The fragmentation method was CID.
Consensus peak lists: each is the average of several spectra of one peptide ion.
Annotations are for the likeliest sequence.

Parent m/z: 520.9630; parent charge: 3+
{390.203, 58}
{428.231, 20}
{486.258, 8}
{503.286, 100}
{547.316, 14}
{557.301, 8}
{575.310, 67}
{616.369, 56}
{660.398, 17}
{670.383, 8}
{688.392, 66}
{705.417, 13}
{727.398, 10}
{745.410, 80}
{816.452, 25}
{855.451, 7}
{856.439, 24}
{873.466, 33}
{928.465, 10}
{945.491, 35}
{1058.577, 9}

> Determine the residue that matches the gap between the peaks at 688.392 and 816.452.
Between the peaks lies a gap of 128.060, matching glutamine (Q), for which the residue mass is 128.059.

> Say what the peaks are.
390.203 is y3; 503.286 is y4; 616.369 is y5; 745.410 is y6; 873.466 is y7; 575.310 is b5; 688.392 is b6; 816.452 is b7; 945.491 is b8; 1058.577 is b9; 727.398 is y6-H2O; 855.451 is y7-H2O; 856.439 is y7-NH3; 428.231 is y7-H2O++; 557.301 is b5-H2O; 670.383 is b6-H2O; 928.465 is b8-NH3; 547.316 is a5; 660.398 is a6

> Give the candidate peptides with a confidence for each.
KVFEAIQELLSQR 0.99

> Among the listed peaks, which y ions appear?
y3, y4, y5, y6 and y7.

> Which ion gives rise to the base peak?
At m/z 503.286: y4, corresponding to the last 4 residues (LSQR), charge 1+.

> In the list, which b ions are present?
b5, b6, b7, b8 and b9.